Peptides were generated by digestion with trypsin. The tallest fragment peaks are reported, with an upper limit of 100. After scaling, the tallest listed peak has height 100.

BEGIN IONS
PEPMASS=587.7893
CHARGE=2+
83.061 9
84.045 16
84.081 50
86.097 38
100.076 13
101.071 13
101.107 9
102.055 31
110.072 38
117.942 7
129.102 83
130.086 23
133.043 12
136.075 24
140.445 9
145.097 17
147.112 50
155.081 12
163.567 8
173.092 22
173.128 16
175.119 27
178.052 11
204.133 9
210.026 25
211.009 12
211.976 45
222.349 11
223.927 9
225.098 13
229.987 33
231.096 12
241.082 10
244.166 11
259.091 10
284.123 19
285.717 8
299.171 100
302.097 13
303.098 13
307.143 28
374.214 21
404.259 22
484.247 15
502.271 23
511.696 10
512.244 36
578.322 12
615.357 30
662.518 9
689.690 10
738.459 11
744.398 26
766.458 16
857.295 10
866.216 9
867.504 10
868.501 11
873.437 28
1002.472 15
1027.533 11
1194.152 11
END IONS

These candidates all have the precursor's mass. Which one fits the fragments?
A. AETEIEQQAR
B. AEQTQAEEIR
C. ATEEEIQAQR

Candidate C. Match counts for b and y ions: 5 for A, 1 for B and 8 for C.

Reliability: 99%
Interpreted peaks:
ion	m/z
y1	175.119
y3	374.214
y4	502.271
y5	615.357
y6	744.398
y7	873.437
y8	1002.472
b2	173.092
b2-H2O	155.081
b3-H2O	284.123
a2	145.097
immonium E-H2O	84.045
immonium L/I	86.097
immonium Q	101.071
immonium E	102.055